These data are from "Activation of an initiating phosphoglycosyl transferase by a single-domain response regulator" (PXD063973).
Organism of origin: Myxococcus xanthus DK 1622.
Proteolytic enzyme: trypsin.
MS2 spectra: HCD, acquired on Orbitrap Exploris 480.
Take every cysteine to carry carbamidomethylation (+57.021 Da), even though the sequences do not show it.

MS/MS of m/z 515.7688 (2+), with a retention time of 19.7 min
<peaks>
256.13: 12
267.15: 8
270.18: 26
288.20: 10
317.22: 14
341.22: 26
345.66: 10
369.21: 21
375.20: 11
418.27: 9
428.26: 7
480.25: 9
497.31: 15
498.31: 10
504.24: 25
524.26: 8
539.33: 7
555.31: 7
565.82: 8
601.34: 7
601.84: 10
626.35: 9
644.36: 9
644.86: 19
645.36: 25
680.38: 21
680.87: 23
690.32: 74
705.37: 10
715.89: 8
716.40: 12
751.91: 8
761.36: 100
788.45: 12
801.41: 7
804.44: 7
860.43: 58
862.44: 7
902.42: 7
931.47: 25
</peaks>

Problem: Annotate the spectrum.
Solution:
y3	375.20
y4	504.24
y5	690.32
y5++	345.66
y6	761.36
y7	860.43
y8	931.47
b3	270.18
b4	341.22

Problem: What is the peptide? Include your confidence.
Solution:
1) VAVAWEEAR, probability 0.99

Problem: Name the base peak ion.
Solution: m/z 761.36 corresponds to y6, i.e. the last 6 residues (AWEEAR), charge 1+.

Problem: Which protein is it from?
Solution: Protein kinase domain protein (MXAN_2077, Q1DAL7), residues 710 to 718.

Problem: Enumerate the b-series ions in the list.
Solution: b3 and b4.

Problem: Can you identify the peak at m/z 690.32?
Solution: The peak at m/z 690.32 belongs to y5, i.e. the last 5 residues (WEEAR), charge 1+.